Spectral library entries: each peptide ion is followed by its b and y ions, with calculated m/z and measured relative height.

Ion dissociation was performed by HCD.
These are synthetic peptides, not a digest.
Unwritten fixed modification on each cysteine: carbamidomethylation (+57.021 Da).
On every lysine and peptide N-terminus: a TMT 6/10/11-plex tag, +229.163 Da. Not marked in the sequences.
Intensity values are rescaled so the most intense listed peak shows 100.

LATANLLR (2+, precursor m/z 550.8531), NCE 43
175.119	97	y1+
288.203	8	y2+
343.254	31	b1+
401.287	4	y3+
414.291	22	b2+
515.339	34	b3+
586.376	46	b4+
687.415	10	y6+
700.419	100	b5+
758.452	27	y7+
813.503	24	b6+

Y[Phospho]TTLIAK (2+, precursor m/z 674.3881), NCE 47
376.276	76	y1+
447.313	100	y2+
473.200	80	b1+
560.397	40	y3+
574.248	43	b2+
673.481	19	y4+
675.295	62	b3+
788.379	50	b4+
875.576	7	y6+
901.463	24	b5+

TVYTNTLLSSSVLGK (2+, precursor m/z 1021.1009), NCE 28
331.218	50	b1+
376.276	50	y1+
430.286	67	b2+
433.297	100	y2+
546.381	33	y3+
593.350	50	b3+
694.397	33	b4+
732.482	33	y5+
808.440	33	b5+
819.514	33	y6+
906.546	100	y7+
909.488	33	b6+
1019.630	67	y8+
1135.656	50	b8+
1222.688	17	b9+
1233.762	17	y10+
1448.852	50	y12+
1608.905	33	b13+
1611.916	50	y13+

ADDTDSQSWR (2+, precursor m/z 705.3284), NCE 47
175.119	100	y1+
301.207	28	b1+
361.198	22	y2+
416.234	50	b2+
448.230	13	y3+
531.261	67	b3+
576.289	6	y4+
632.309	15	b4+
663.321	65	y5+
747.336	59	b5+
778.348	4	y6+
834.368	12	b6+
879.396	16	y7+
962.426	4	b7+
994.422	8	y8+
1049.458	1	b8+
1109.449	2	y9+